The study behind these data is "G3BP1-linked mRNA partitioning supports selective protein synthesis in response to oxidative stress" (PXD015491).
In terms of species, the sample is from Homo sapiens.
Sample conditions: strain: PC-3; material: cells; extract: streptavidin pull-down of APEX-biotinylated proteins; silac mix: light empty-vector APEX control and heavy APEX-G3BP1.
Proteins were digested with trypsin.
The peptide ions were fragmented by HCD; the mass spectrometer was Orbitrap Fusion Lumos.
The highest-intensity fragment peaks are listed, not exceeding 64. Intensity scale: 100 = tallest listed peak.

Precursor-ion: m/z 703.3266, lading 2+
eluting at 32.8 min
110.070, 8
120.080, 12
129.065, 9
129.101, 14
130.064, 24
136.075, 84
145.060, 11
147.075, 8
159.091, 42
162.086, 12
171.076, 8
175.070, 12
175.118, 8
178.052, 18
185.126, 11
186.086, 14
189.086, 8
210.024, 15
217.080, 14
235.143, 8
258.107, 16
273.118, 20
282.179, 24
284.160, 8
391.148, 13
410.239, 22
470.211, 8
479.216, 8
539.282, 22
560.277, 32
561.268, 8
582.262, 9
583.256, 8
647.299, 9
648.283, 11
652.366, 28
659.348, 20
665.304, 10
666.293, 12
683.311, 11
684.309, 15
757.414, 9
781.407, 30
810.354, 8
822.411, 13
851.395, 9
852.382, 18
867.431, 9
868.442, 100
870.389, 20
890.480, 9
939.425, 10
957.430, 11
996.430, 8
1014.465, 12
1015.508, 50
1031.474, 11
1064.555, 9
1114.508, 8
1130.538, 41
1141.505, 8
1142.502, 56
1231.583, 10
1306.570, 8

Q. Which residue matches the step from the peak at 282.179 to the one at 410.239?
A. The observed gap, 128.060, agrees with the residue mass of glutamine (Q), 128.059.

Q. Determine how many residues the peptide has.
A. A total of 12 residues.

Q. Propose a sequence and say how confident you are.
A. SSTDFSELEQPR(+10.01) (firm, 99%)

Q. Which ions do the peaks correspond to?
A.
  185.13 y1
  282.18 y2
  410.24 y3
  539.28 y4
  652.37 y5
  781.41 y6
  868.44 y7
  1015.51 y8
  1130.54 y9
  1231.58 y10
  175.07 b2
  391.15 b4
  258.11 b3-H2O
  147.08 a2
  120.08 immonium F

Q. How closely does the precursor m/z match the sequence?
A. Error in ppm: -0.7 (calculated m/z 703.3271).

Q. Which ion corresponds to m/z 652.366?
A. m/z 652.366, ion y5, the last 5 residues (LEQPR), charge 1+.

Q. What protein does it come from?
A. Leucine zipper protein 1 (LUZP1, Q86V48), residues 956 to 967.

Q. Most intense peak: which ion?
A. The peak at m/z 868.442 is the ion y7, which here means the last 7 residues (SELEQPR), charge 1+.